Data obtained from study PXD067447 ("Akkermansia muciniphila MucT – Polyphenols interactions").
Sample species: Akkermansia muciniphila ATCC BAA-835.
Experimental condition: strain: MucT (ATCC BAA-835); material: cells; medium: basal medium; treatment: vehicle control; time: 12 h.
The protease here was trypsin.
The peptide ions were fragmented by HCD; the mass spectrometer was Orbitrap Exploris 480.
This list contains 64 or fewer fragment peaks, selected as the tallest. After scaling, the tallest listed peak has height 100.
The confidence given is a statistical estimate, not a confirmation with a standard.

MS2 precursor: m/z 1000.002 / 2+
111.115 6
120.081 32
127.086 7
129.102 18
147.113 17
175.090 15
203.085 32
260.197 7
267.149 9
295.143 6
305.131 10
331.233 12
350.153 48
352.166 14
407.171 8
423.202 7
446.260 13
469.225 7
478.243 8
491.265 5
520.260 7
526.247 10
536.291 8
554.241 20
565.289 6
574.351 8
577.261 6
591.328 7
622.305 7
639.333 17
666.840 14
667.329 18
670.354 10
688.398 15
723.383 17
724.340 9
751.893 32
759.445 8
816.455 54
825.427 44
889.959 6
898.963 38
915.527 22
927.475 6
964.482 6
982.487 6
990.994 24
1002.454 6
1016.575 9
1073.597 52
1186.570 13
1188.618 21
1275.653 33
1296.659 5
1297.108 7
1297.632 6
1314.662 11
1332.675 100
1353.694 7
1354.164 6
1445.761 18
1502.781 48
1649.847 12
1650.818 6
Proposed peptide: AMFFGLGSDGTVGANKDAIK (99%)
PTMs: none | Formula: C88H139N23O28S | Calculated monoisotopic mass: 1997.9881 Da | Intensity explained: 83% | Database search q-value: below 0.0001 | Protein's organism: Akkermansia muciniphila
Peaks accounted for: {"120.081": "F immonium", "129.102": "y1-H2O+", "147.113": "y1+", "175.090": "a2+", "203.085": "b2+", "260.197": "y2+", "267.149": "int FF-CO", "295.143": "int FF", "331.233": "y3+", "350.153": "b3+", "352.166": "int FFG", "446.260": "y4+", "526.247": "a5+", "554.241": "b5+", "574.351": "y5+", "639.333": "a6+", "666.840": "y14++", "667.329": "b6+", "688.398": "y6+", "723.383": "y15++", "724.340": "b7+", "751.893": "y16++", "816.455": "y8+", "825.427": "y17++", "889.959": "y18-H2O++", "898.963": "y18++", "915.527": "y9+", "964.482": "y19++", "990.994": "precursor-H2O++", "1016.575": "y10+", "1073.597": "y11+", "1188.618": "y12+", "1275.653": "y13+", "1314.662": "y14-H2O+", "1332.675": "y14+", "1445.761": "y15+", "1502.781": "y16+", "1649.847": "y17+"}